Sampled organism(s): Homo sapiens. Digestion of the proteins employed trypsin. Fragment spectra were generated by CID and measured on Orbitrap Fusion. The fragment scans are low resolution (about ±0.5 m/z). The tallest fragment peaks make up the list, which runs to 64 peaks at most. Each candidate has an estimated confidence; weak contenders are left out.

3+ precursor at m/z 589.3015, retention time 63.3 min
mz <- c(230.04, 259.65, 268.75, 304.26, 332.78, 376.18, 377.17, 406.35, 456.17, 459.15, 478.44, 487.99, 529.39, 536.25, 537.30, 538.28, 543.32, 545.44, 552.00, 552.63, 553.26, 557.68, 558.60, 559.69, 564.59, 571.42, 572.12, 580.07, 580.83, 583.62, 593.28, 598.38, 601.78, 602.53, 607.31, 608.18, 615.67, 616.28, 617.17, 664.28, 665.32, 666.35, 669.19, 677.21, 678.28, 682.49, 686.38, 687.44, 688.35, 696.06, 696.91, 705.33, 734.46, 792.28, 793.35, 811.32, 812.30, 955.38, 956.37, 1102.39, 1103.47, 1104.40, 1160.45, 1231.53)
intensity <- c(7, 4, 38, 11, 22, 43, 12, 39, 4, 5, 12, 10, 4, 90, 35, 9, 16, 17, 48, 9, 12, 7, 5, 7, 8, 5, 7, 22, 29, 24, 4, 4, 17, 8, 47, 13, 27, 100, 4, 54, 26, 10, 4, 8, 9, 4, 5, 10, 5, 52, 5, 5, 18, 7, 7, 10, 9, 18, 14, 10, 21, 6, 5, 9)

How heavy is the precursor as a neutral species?
1764.883 Da, the result of (m/z minus 1.00728) times 3.

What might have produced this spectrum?
GHQLQLDYFGAC(+57.02)K(+229.16)
Posterior probability: 0.99

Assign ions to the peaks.
268.75 y2++
304.26 y3++
332.78 y4++
376.18 y1+
377.17 y1+ M+1
406.35 y5++
478.44 b8++
487.99 y6++
536.25 y2+
537.30 y2+ M+1
545.44 y7++
552.00 b9++
580.07 b10++
583.62 parent-H2O+++
601.78 y8++
607.31 y3+
608.18 y3+ M+1
616.28 b11++
664.28 y4+
665.32 y4+ M+1
677.21 b6+
696.06 b12++
792.28 b7+
793.35 y5-H2O+
811.32 y5+
955.38 b8+
1102.39 b9+

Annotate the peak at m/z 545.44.
The identity of the m/z 545.44 peak is y7++: the last 7 residues (DYFGACK), charge 2+.

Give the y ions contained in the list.
y1, y2, y3, y4, y5, y6, y7 and y8.

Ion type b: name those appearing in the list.
b6, b7, b8, b9, b10, b11 and b12.

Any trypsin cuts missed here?
Zero.